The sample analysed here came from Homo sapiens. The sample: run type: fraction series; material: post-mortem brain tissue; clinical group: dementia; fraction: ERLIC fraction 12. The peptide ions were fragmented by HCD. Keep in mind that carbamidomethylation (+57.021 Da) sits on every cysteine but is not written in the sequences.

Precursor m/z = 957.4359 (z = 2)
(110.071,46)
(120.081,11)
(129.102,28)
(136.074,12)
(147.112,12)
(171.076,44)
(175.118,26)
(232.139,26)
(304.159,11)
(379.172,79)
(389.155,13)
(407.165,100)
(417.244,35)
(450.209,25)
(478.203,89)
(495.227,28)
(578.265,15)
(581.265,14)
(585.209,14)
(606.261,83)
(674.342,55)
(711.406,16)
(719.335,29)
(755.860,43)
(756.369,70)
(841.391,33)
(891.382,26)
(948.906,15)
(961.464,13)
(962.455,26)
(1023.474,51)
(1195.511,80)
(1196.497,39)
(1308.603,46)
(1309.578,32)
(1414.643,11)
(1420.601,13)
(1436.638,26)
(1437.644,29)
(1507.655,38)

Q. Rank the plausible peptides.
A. [-17.0265]-QASHAQLGDAYDQEIRE
Certainty: almost certain

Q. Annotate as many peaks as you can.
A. b4 (407.165); b5 (478.203); b6 (606.261); y10 (1195.511); a4 (379.172); y5 (674.342); y8 (1023.474); y11 (1308.603); immonium H (110.071); y3 (417.244); b7 (719.335); y12 M+1 (1437.644); b9 (891.382); y12 (1436.638); a5 (450.209); a6 (578.265); prec-NH3(2+) (948.906); b4-H2O (389.155); immonium Y (136.074); y2 (304.159)